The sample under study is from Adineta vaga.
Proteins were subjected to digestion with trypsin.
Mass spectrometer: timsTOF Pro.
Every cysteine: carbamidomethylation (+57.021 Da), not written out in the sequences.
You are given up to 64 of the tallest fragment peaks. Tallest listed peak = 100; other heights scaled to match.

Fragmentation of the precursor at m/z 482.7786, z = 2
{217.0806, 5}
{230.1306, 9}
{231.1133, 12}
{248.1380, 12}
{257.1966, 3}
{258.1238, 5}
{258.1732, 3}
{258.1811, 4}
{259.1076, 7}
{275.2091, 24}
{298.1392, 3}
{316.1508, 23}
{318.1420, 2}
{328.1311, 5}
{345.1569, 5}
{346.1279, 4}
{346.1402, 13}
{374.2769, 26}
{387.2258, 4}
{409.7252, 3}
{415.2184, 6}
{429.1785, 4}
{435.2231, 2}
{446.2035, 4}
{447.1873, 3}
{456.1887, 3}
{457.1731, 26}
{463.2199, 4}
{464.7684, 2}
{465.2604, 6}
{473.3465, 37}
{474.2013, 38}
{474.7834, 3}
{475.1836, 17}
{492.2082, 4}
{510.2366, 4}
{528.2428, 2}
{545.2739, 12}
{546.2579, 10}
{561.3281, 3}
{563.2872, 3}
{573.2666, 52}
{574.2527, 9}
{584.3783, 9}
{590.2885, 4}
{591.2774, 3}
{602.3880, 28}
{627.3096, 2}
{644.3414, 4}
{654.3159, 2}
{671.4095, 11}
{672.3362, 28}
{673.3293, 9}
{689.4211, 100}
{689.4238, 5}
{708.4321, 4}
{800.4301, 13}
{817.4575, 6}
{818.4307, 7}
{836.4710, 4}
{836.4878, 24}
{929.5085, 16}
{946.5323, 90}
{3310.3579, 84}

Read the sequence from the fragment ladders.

With m/z 482.7786 and charge 2+, the precursor has a neutral mass of 963.543 Da.

Series: y; read from: C-terminus; start: water plus a proton (19.018):
y2 275.2091: +256.1913 = perhaps K + K
y3 374.2769: +99.0678 = V
y4 473.3465: +99.0696 = V
y5 602.3880: +129.0415 = E
y6 689.4211: +87.0331 = S
y7 836.4878: +147.0667 = F
Mass difference, last y ion to MH+: 128.06 = Q

The b series is read from the N-terminus and starts from a proton (1.007):
b? 492.2082: +491.2009 = a stretch of undetermined residues
b? 591.2774: +99.0692 = V
From the final b ion to the full peptide (MH+, water subtracted): 355.26 = a stretch of undetermined residues

The steps fix QFSEVV[gap 256.1913], where a mass stands for residues that they leave open.

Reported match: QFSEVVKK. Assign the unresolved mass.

KK weighs 256.190, for the gap of 256.1913.
The whole peptide comes to 963.539 Da, against 963.543 measured.

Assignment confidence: secure
Fragment assignments: 217.0806: internal-SE, 248.1380: a2, 257.1966: y2-H2O, 258.1238: b2-H2O, 258.1811: y2-NH3, 259.1076: b2-NH3, 275.2091: y2, 298.1392: internal-SEV-H2O, 316.1508: internal-SEV, 345.1569: b3-H2O, 346.1402: b3-NH3, 374.2769: y3, 409.7252: b7++, 415.2184: internal-SEVV, 463.2199: internal-FSEV, 473.3465: y4, 474.2013: b4-H2O, 475.1836: b4-NH3, 492.2082: b4, 563.2872: a5, 573.2666: b5-H2O, 574.2527: b5-NH3, 584.3783: y5-H2O, 591.2774: b5, 602.3880: y5, 671.4095: y6-H2O, 672.3362: b6-H2O, 689.4211: y6, 800.4301: b7-H2O, 836.4878: y7